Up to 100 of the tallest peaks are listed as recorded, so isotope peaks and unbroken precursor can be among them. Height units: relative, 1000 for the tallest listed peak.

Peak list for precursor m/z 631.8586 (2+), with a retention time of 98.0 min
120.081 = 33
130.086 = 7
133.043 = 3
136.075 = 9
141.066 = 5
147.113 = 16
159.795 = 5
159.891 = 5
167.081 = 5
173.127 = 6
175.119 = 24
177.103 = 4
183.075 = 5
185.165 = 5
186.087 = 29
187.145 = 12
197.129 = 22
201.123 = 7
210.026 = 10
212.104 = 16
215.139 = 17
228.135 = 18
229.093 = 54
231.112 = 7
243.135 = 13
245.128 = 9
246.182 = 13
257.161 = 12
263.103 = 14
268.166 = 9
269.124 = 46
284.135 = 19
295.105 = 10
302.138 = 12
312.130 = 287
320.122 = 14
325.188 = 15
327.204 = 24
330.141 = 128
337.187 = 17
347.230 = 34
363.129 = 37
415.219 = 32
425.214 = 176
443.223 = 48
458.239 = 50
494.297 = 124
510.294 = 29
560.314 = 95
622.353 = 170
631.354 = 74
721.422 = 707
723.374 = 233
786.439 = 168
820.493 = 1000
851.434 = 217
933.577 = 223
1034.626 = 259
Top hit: (carb)-GQTLVVQFTVK
How sure: probable, 85%
Close rivals: another sequence or form [outside chance, 15%]
Mass error: -0.3 ppm; Cleavages seen: 9 of 10; Protein match: Calreticulin (CALR, P27797); Location: 88-98; Organism: Homo sapiens; Residues the ladder does not order: G1-Q2
Assigned peaks: 147.113 (y1), 246.182 (y2), 347.230 (y3), 494.297 (y4), 622.353 (y5), 721.422 (y6), 820.493 (y7), 933.577 (y8), 1034.626 (y9), 229.093 (b2), 330.141 (b3), 443.223 (b4), 130.086 (y1-NH3), 312.130 (b3-H2O), 425.214 (b4-H2O), 173.127 (TV-CO internal), 187.145 (TL-CO internal), 197.129 (TL-H2O internal), 201.123 (TV internal), 215.139 (TL internal), 228.135 (VQ internal), 327.204 (VVQ internal), 120.081 (F immonium)

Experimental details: Source organism: Homo sapiens. Sample details: clinical group: ovarian cancer metastasis; extract: ECM enrichment, urea solubilization, trypsin digest. The peptides result from digestion with trypsin. Acquired on Q Exactive.